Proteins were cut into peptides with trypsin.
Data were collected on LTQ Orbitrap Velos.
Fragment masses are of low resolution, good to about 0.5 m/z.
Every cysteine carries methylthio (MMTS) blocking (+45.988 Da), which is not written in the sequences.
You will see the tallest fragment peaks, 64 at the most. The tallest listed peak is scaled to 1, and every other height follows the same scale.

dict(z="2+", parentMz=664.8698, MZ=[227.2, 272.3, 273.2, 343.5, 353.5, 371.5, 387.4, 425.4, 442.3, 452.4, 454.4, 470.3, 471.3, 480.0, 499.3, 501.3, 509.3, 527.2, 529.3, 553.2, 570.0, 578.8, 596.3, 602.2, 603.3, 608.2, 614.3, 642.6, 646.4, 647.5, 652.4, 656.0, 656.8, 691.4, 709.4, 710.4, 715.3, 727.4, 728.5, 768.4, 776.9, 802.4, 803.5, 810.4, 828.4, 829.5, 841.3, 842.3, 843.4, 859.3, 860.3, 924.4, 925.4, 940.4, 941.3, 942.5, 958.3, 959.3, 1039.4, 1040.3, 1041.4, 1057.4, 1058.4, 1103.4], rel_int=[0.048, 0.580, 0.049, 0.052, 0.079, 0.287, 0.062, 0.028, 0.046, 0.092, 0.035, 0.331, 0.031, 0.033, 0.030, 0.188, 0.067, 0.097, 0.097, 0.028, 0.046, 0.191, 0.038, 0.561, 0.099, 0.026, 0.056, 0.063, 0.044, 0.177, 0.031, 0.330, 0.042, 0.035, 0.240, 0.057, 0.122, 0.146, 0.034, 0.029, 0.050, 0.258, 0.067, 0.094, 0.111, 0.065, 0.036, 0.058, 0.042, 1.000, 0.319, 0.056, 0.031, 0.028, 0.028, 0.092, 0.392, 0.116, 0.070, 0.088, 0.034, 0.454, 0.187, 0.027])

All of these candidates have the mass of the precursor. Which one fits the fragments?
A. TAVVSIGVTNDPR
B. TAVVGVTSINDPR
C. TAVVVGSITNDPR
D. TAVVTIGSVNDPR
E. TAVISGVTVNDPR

Candidate C: TAVVVGSITNDPR.

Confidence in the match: high
Peaks accounted for: 859.3 = y(8); 272.3 = y(2) or b(3); 602.2 = y(5); 1057.4 = y(10); 958.3 = y(9); 470.3 = b(5); 656.0 = prec-H2O(2+); 860.3 = y(8) iso1; 802.4 = y(7); 709.4 = b(8)-H2O; 578.8 = y(11)(2+); 501.3 = y(4); 1058.4 = y(10) iso1; 727.4 = b(8); 715.3 = y(6); 959.3 = y(9) iso1; 828.4 = b(9); 603.3 = y(5) iso1; 529.3 = y(10)(2+); 527.2 = b(6); 810.4 = b(9)-H2O; 452.4 = b(5)-H2O; 942.5 = b(10); 1040.3 = b(11)-NH3 or y(10)-NH3; 803.5 = y(7) iso1; 509.3 = b(6)-H2O; 829.5 = b(9) iso1; 842.3 = y(8)-NH3; 710.4 = b(8)-H2O iso1; 924.4 = b(10)-H2O; 614.3 = b(7); 442.3 = a(5); 596.3 = b(7)-H2O; 841.3 = y(8)-H2O; 728.5 = b(8) iso1; 471.3 = b(5) iso1; 499.3 = a(6); 940.4 = y(9)-H2O